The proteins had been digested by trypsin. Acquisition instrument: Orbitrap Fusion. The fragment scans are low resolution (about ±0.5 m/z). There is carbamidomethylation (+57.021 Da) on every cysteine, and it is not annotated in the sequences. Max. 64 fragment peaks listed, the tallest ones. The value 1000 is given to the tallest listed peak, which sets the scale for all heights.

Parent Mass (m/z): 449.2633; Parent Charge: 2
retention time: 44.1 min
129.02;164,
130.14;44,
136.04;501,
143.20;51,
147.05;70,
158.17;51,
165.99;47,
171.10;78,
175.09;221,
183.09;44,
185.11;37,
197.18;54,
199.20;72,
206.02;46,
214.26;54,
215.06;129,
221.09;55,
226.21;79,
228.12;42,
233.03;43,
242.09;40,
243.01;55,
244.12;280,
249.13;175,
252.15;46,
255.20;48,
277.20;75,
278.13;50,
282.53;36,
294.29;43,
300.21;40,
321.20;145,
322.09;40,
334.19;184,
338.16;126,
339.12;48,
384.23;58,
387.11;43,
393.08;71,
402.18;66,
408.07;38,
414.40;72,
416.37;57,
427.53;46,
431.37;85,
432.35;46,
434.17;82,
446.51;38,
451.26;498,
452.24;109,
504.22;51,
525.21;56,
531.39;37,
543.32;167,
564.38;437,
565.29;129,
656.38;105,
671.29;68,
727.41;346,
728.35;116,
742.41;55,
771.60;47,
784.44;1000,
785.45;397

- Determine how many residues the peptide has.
  7 residues long.

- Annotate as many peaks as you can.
  m/z 175.09: y1
m/z 338.16: y2
m/z 451.26: y3
m/z 564.38: y4
m/z 727.41: y5
m/z 784.44: y6
m/z 171.10: b2
m/z 334.19: b3
m/z 158.17: y1-NH3
m/z 321.20: y2-NH3
m/z 434.17: y3-NH3
m/z 143.20: a2
m/z 136.04: Y immonium
m/z 452.24: y3 M+1
m/z 565.29: y4 M+1
m/z 728.35: y5 M+1
m/z 785.45: y6 M+1

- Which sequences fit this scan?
  1) LGYIIYR (prob. 99%)